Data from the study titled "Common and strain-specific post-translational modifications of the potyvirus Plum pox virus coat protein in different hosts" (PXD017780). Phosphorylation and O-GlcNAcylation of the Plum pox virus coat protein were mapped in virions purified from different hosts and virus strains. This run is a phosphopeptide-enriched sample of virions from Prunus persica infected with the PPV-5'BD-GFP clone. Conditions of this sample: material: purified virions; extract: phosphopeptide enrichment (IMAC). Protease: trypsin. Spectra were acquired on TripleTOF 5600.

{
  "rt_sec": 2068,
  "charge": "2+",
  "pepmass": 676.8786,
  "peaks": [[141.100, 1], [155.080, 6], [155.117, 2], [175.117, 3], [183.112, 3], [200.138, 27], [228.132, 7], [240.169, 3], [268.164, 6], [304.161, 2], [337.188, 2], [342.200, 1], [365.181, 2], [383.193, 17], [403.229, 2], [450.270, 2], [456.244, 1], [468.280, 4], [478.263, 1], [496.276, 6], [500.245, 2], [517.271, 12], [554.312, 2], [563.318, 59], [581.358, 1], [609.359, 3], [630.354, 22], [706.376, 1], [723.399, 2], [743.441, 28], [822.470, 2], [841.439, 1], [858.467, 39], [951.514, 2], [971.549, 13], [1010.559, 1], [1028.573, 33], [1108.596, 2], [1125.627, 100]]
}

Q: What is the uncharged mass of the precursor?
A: M = (m/z − 1.00728) × 2 = 1351.743 Da.

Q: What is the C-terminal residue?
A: Arginine, i.e. R.

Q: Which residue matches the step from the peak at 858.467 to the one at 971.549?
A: The separation is 113.082, consistent with leucine or isoleucine (L/I) at residue mass 113.084.

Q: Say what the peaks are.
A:
175.117: y1+ +R
304.161: y2+ +E
403.229: y3+ +V
517.271: y4+ +N
630.354: y5+ +I
743.441: y6+ +I
858.467: y7+ +D
971.549: y8+ +I
1028.573: y9+ +G
1125.627: y10+ +P
563.318: y10++
228.132: b2+ +NI
723.399: b7+
500.245: y4-NH3+
841.439: y7-NH3+
1010.559: y9-H2O+
1108.596: y10-NH3+
554.312: y10-H2O++
365.181: b4-NH3+
478.263: b5-NH3+
706.376: b7-NH3+
200.138: a2+
155.080: int. PG
268.164: int. IPG
342.200: int. IDI
383.193: int. PGID
456.244: int. DIIN
496.276: int. PGIDI
609.359: int. PGIDII

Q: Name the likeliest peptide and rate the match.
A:
1. NIPGIDIINVER: 99%

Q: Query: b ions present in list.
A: b2 and b7.

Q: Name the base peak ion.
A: m/z 1125.627 is assigned as y10+, that is, the last 10 residues (PGIDIINVER), charge 1+.